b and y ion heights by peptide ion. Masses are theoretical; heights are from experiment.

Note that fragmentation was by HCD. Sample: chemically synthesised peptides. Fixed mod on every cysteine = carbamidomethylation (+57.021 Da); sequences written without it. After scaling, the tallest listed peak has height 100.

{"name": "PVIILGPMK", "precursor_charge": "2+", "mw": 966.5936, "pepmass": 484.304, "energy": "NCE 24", "mz": [147.113, 197.128, 310.213, 375.206, 423.297, 432.228, 536.381, 545.312, 593.402, 658.396, 771.480, 821.495, 870.548], "I": [4, 54, 19, 4, 10, 20, 5, 20, 3, 32, 100, 2, 20], "ion": ["y1+", "b2+", "b3+", "y3+", "b4+", "y4+", "b5+", "y5+", "b6+", "y6+", "y7+", "b8+", "y8+"]}

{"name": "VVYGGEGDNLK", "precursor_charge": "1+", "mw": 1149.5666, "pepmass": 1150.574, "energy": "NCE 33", "mz": [147.113, 199.144, 260.197, 362.207, 374.240, 419.229, 476.250, 489.267, 546.288, 605.293, 662.314, 675.331, 732.352, 777.341, 789.374, 891.384, 952.437, 1004.468, 1051.505], "I": [12, 13, 12, 4, 54, 6, 5, 23, 75, 10, 5, 18, 38, 16, 80, 17, 100, 17, 16], "ion": ["y1+", "b2+", "y2+", "b3+", "y3+", "b4+", "b5+", "y4+", "y5+", "b6+", "b7+", "y6+", "y7+", "b8+", "y8+", "b9+", "y9+", "b10+", "y10+"]}

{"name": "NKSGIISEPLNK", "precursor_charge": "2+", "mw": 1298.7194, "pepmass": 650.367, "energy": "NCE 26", "mz": [147.113, 243.145, 261.156, 330.177, 471.293, 500.283, 593.346, 600.335, 613.367, 687.367, 800.451, 829.441, 913.535, 970.557, 1039.578, 1057.589], "I": [7, 47, 13, 20, 47, 27, 20, 7, 20, 33, 47, 20, 7, 40, 13, 100], "ion": ["y1+", "b2+", "y2+", "b3+", "y4+", "b5+", "y11++", "y5+", "b6+", "y6+", "y7+", "b8+", "y8+", "y9+", "b10+", "y10+"]}

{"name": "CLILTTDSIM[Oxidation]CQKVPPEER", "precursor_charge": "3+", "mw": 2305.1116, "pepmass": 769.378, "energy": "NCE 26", "mz": [175.119, 274.122, 304.162, 387.206, 500.290, 627.310, 745.361, 802.874, 853.398, 903.922, 960.464, 1017.006, 1017.529], "I": [11, 100, 11, 89, 16, 74, 16, 21, 42, 95, 100, 68, 79], "ion": ["y1+", "b2+", "y2+", "b3+", "b4+", "y5+", "y12++", "y13++", "y14++", "y15++", "y16++", "y17++", "b9+"]}

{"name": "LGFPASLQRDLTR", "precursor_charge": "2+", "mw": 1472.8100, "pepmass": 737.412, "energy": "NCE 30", "mz": [175.119, 389.251, 578.825, 1085.574], "I": [50, 100, 50, 50], "ion": ["y1+", "y3+", "y10++", "b10+"]}

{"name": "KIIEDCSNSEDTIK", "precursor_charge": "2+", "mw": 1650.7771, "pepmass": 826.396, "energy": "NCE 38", "mz": [147.113, 242.186, 260.197, 355.270, 361.245, 476.271, 484.313, 599.340, 605.314, 692.346, 759.371, 846.403, 893.421, 960.445, 1047.478, 1053.452, 1168.479, 1176.520, 1291.547, 1297.521, 1392.595, 1410.605, 1523.689], "I": [100, 62, 43, 48, 67, 71, 19, 24, 33, 52, 10, 10, 48, 19, 14, 52, 71, 10, 19, 62, 19, 57, 10], "ion": ["y1+", "b2+", "y2+", "b3+", "y3+", "y4+", "b4+", "b5+", "y5+", "y6+", "b6+", "b7+", "y8+", "b8+", "b9+", "y9+", "y10+", "b10+", "b11+", "y11+", "b12+", "y12+", "y13+"]}

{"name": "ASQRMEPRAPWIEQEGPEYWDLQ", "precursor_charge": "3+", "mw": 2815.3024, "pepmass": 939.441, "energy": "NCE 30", "mz": [147.076, 159.076, 260.160, 375.187, 478.740, 514.259, 561.267, 655.825, 703.319, 712.367, 724.330, 776.888, 840.917, 853.373, 905.439, 933.949, 982.476, 1007.447, 1046.997, 1128.529, 1221.568, 1279.082, 1335.624], "I": [100, 2, 46, 8, 4, 3, 8, 14, 15, 24, 2, 28, 20, 5, 48, 37, 4, 4, 67, 36, 13, 70, 10], "ion": ["y1+", "b2+", "y2+", "y3+", "b8++", "b9++", "y4+", "b11++", "b6+", "b12++", "y5+", "b13++", "b14++", "y6+", "b15++", "b16++", "b17++", "y8+", "b18++", "b19++", "b20++", "b21++", "b22++"]}

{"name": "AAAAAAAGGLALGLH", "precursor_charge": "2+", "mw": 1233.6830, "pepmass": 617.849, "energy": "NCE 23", "mz": [143.081, 156.077, 214.119, 269.161, 285.156, 326.182, 356.193, 427.230, 439.266, 475.775, 498.267, 510.303, 511.293, 546.812, 555.289, 612.310, 623.388, 680.409, 737.430, 796.431, 808.468, 879.505, 950.542], "I": [10, 100, 32, 8, 51, 25, 78, 77, 13, 5, 55, 21, 13, 7, 21, 87, 5, 28, 99, 14, 83, 67, 33], "ion": ["b2+", "y1+", "b3+", "y2+", "b4+", "y3+", "b5+", "b6+", "y4+", "y11++", "b7+", "y5+", "y12++", "y13++", "b8+", "b9+", "y6+", "y7+", "y8+", "b11+", "y9+", "y10+", "y11+"]}

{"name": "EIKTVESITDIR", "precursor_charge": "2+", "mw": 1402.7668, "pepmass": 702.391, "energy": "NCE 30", "mz": [175.119, 243.134, 288.203, 371.229, 403.230, 472.277, 504.278, 571.345, 581.327, 617.362, 637.869, 700.388, 704.394, 833.436, 932.505, 1033.552, 1116.578, 1161.647], "I": [8, 4, 100, 7, 2, 12, 8, 5, 55, 7, 10, 2, 32, 59, 61, 93, 11, 17], "ion": ["y1+", "b2+", "y2+", "b3+", "y3+", "b4+", "y4+", "b5+", "y10++", "y5+", "y11++", "b6+", "y6+", "y7+", "y8+", "y9+", "b10+", "y10+"]}

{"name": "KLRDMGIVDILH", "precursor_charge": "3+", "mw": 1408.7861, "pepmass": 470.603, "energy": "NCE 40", "mz": [156.077, 257.161, 269.161, 298.674, 351.192, 382.245, 398.287, 407.734, 457.268, 497.272, 513.314, 514.781, 596.340, 641.353, 644.355, 701.376, 814.460, 1012.513, 1028.556], "I": [100, 1, 21, 1, 4, 4, 2, 5, 1, 11, 3, 5, 5, 1, 1, 16, 5, 2, 8], "ion": ["y1+", "b4++", "y2+", "y5++", "b6++", "y3+", "b3+", "b7++", "b8++", "y4+", "b4+", "b9++", "y5+", "y11++", "b5+", "b6+", "b7+", "y9+", "b9+"]}

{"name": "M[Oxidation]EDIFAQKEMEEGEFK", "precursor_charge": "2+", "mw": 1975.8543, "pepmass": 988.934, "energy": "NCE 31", "mz": [147.113, 277.085, 294.181, 392.112, 480.245, 505.196, 609.288, 652.265, 723.302, 738.330, 793.382, 850.895, 869.371, 998.414, 1108.498, 1126.509, 1254.567, 1325.604, 1472.673], "I": [13, 37, 54, 100, 35, 26, 24, 9, 7, 11, 22, 22, 30, 46, 11, 31, 26, 54, 31], "ion": ["y1+", "b2+", "y2+", "b3+", "y4+", "b4+", "y5+", "b5+", "b6+", "y6+", "y13++", "y14++", "y7+", "y8+", "b9+", "y9+", "y10+", "y11+", "y12+"]}

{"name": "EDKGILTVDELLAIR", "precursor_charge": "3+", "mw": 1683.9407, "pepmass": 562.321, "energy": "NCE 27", "mz": [175.119, 236.666, 245.077, 288.203, 293.208, 357.729, 359.240, 373.172, 379.208, 415.243, 428.742, 464.777, 472.324, 486.256, 515.301, 543.277, 550.777, 585.408, 607.319, 656.361, 663.861, 714.451, 757.409, 829.478, 856.477, 928.546, 971.504, 1029.594, 1100.547, 1213.631], "I": [12, 4, 18, 20, 5, 1, 74, 1, 5, 5, 2, 4, 100, 9, 3, 10, 14, 43, 5, 11, 1, 23, 17, 57, 6, 7, 7, 2, 15, 5], "ion": ["y1+", "y4++", "b2+", "y2+", "y5++", "y6++", "y3+", "b3+", "b7++", "y7++", "b8++", "y8++", "y4+", "b9++", "y9++", "b5+", "b10++", "y5+", "b11++", "b6+", "b12++", "y6+", "b7+", "y7+", "b8+", "y8+", "b9+", "y9+", "b10+", "b11+"]}

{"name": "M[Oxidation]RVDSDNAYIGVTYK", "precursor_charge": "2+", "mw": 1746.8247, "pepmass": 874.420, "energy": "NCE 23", "mz": [147.113, 310.176, 411.224, 518.239, 534.724, 567.314, 619.777, 669.311, 680.398, 719.835, 720.298, 905.378, 1028.541, 1068.442, 1181.526, 1230.600, 1238.547, 1337.615, 1438.663], "I": [18, 95, 89, 79, 17, 95, 14, 19, 18, 61, 100, 29, 72, 26, 68, 60, 25, 31, 26], "ion": ["y1+", "y2+", "y3+", "b4+", "b9++", "y5+", "b11++", "b12++", "y6+", "b13++", "b6+", "b8+", "y9+", "b9+", "b10+", "y11+", "b11+", "b12+", "b13+"]}